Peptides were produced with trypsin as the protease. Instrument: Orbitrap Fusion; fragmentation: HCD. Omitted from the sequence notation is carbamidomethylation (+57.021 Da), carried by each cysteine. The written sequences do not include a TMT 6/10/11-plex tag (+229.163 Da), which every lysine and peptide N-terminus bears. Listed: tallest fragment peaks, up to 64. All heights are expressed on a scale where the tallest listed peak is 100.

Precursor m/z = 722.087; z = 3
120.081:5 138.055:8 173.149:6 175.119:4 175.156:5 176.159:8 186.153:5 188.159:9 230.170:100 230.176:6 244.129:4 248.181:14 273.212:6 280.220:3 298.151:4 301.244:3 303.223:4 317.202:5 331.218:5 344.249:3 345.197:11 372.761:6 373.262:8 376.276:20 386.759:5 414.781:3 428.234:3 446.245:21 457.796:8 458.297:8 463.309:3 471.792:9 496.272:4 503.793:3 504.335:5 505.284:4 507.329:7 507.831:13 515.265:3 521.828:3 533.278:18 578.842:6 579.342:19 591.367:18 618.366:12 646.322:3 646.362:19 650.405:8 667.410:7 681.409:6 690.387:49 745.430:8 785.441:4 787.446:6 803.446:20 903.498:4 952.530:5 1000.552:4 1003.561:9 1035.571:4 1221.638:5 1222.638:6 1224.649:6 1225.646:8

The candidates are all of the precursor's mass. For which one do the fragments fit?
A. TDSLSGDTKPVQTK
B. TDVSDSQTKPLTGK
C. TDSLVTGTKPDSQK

TDSLVTGTKPDSQK (C). The b and y ion matches total 5 for A, 3 for B and 12 for C.

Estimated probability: 0.99
Peak assignments:
whole tag 230.17
a1 303.22
b1 331.22
y1 376.28
b2-H2O 428.23
b2 446.25
y2 504.34
a3 505.28
b3-H2O 515.27
b3 533.28
y3 591.37
a4 618.37
b4 646.36
b9^2 681.41
b5 745.43
y5-H2O 785.44
b11^2 787.45
y5 803.45
b7 903.50